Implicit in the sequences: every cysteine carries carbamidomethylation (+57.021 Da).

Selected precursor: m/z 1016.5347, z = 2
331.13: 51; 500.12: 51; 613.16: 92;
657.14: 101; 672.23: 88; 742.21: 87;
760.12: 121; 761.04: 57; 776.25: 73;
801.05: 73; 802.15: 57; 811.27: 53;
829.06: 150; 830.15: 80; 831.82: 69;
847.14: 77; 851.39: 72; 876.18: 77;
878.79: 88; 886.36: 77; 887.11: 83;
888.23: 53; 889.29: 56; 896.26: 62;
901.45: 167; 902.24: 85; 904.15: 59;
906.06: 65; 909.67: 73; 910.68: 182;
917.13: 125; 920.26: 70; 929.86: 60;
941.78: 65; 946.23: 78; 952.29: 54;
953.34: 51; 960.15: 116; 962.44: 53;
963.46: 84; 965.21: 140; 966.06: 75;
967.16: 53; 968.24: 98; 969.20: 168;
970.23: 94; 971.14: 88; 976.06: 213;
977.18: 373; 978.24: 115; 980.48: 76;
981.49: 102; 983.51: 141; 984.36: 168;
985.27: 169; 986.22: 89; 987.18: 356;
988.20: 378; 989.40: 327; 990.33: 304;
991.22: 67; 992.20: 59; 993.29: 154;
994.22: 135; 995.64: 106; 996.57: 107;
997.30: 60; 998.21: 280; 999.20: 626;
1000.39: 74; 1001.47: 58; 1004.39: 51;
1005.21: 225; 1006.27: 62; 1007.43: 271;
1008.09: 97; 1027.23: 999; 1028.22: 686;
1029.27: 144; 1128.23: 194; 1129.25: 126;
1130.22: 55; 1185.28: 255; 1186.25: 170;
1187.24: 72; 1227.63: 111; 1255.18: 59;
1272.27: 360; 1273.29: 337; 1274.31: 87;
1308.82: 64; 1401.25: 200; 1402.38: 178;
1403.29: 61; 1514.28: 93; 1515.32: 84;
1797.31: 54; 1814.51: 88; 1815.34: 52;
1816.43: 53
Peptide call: IVGTFLESGTPEENNLIAK 99%
Calculated mass: 2031.0524 Da | Cleavages seen: 11 of 18 | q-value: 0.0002 | Measured neutral mass: 2031.055 Da | Order taken from the database: G3-L6, P11-E12, N14-L16, A18-K19
Fragment matches:
| m/z | ion |
|---|---|
| 1027.23 | y9 |
| 1028.22 | y9 isotope |
| 1272.27 | y12 |
| 987.18 | b10-H2O |
| 1273.29 | y12 isotope |
| 1007.43 | precursor-H2O^2 |
| 1185.28 | y11 |
| 1005.21 | b10 |
| 1401.25 | y13 |
| 1128.23 | y10 |
| 910.68 | y17^2 |
| 1402.38 | y13 isotope |
| 1186.25 | y11 isotope |
| 829.06 | b8-H2O |
| 1129.25 | y10 isotope |
| 760.12 | b7 |
| 960.15 | y18^2 |
| 613.16 | b6-H2O |
| 1814.51 | b17 |
| 672.23 | y6 |
| 742.21 | b7-H2O |
| 847.14 | b8 |
| 876.18 | a9 |
| 801.05 | y7 |
| 1006.27 | b10 isotope |
| 904.15 | b9 |
| 761.04 | b7 isotope |
| 1815.34 | b17 isotope |
| 331.13 | y3 |
| 500.12 | b5-H2O |

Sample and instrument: The digesting enzyme was trypsin. MS2 fragmentation method: CID. Fragment masses are of low resolution, good to about 0.5 m/z.